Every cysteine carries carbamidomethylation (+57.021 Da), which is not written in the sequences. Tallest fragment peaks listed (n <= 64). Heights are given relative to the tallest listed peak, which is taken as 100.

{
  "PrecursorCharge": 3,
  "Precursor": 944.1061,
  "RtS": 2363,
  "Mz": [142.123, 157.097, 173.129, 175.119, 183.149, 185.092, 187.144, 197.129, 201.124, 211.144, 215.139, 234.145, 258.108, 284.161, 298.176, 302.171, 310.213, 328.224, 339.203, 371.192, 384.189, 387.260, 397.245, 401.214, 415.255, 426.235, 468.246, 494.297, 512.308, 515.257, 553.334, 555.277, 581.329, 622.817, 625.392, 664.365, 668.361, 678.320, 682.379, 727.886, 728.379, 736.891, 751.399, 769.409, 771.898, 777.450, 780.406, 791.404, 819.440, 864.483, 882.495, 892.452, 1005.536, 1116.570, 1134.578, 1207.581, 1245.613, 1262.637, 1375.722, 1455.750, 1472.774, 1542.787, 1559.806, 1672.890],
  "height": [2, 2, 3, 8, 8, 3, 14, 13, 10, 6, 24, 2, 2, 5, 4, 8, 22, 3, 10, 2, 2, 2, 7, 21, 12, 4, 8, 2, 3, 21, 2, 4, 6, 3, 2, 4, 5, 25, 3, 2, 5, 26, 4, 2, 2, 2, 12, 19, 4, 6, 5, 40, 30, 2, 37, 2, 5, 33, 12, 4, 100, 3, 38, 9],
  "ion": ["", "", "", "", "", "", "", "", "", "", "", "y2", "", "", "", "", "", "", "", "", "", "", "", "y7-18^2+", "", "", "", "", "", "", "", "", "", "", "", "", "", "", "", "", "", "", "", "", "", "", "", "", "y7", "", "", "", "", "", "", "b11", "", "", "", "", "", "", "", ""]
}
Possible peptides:
#1 GSEYLLEQSSLACNAECVMLQNVSK [low]
Likely also present: ITISPLQELTLYNPER (2+, m/z 944.01): y1 175.12, b2 215.14, b3 328.22, b4 415.26, b5 512.31, y4 515.26, b6 625.39, y5 678.32, y6 791.40, b8 882.50, y7 892.45, y8 1005.54, y9 1134.58, y10 1262.64, y11 1375.72, y12 1472.77, y13 1559.81, y14 1672.89

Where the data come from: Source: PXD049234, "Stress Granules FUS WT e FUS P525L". The sample is from Homo sapiens. Sample conditions: material: stress granule immunoprecipitate; genotype: FUS P525L; treatment: anti-GFP pull-down (GFP-G3BP1); stress: sodium arsenite 0.5 mM. Proteolysis: trypsin. Acquisition details: instrument Orbitrap Exploris 480, fragmentation HCD.